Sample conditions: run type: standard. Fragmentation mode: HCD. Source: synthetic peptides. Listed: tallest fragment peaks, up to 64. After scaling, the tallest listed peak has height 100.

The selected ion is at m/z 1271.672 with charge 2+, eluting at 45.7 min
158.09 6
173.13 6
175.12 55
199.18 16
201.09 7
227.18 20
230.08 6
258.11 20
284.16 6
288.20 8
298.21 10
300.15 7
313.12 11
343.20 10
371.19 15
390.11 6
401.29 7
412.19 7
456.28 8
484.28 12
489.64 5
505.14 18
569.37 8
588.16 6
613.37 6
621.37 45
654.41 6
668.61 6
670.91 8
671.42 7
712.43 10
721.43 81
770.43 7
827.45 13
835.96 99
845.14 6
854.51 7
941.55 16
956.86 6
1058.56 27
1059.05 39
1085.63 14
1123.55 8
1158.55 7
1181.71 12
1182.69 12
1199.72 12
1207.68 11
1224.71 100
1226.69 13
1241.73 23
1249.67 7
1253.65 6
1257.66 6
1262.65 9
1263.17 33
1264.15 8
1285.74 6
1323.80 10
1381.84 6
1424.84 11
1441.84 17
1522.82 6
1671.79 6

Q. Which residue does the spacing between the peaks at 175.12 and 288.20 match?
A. The gap amounts to 113.08; the matching residue is leucine or isoleucine (L/I) at residue mass 113.08.

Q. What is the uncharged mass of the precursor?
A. Using (m/z − 1.00728) × 2, the mass is 2541.329 Da.

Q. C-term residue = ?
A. R = arginine.

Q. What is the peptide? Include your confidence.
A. LLAEGIC(+57.02)DNDTVPSVSSINRIIR, 0.99

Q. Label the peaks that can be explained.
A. {"175.12": "y1 +R", "288.20": "y2 +I", "401.29": "y3 +I", "671.42": "y5 +NR", "1241.73": "y11", "621.37": "y11++", "670.91": "y12++ +V", "1441.84": "y13 +T", "721.43": "y13++", "835.96": "y15++ +ND", "1058.56": "y19++", "227.18": "b2 +LL", "298.21": "b3 +A", "484.28": "b5 +EG", "1671.79": "b16", "158.09": "y1-NH3", "654.41": "y5-NH3", "854.51": "y7-NH3", "941.55": "y8-NH3", "1224.71": "y11-NH3", "1323.80": "y12-NH3", "1424.84": "y13-NH3", "712.43": "y13-H2O++", "770.43": "y14-NH3++", "827.45": "y15-NH3++", "199.18": "a2", "1262.65": "precursor-H2O++", "1263.17": "precursor-NH3++", "201.09": "internal-AE", "230.08": "internal-DN", "258.11": "internal-AEG", "284.16": "internal-VPS", "300.15": "internal-EGI", "371.19": "internal-LAEG", "505.14": "internal-C(+57.02)DND"}

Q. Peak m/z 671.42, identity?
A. The ion y5 gives the peak at m/z 671.42; it corresponds to the last 5 residues (NRIIR), charge 1+.

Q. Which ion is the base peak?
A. m/z 1224.71 = y11-NH3; the last 11 residues (PSVSSINRIIR), charge 1+ after loss of ammonia.

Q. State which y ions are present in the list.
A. y1, y2, y3, y5, y11, y12, y13, y15 and y19.

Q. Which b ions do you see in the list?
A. b2, b3, b5 and b16.